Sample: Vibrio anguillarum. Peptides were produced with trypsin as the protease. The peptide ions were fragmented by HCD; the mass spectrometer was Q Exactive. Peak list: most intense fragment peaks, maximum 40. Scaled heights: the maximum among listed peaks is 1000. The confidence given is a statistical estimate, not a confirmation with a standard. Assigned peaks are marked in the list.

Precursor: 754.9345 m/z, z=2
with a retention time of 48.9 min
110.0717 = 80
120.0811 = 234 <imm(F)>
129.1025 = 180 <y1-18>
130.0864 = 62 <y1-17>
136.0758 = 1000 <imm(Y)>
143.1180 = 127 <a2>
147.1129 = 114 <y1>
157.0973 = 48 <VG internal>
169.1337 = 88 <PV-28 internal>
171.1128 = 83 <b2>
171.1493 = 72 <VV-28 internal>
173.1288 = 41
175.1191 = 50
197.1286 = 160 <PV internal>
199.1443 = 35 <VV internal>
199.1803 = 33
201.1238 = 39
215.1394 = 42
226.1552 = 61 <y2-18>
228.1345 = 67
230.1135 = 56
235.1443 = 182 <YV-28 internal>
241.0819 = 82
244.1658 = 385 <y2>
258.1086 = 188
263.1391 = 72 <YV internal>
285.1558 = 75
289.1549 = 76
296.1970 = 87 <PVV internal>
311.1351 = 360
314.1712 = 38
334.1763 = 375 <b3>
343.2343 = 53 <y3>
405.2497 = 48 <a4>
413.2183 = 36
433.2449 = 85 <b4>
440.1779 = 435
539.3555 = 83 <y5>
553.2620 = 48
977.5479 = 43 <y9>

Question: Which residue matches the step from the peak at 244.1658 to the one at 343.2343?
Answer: A gap of 99.0685 fits valine (V), residue mass 99.0684.

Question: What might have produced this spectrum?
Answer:
* GIYVVGFSFPVVPK [0.99]

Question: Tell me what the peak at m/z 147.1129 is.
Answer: m/z 147.1129, ion y1, the last residue (K), charge 1+.

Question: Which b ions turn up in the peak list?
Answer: b2, b3 and b4.

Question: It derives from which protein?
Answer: 2-amino-3-ketobutyrate coenzyme A ligase (kbl, A0ABR9Z5H6), residues 349 to 362.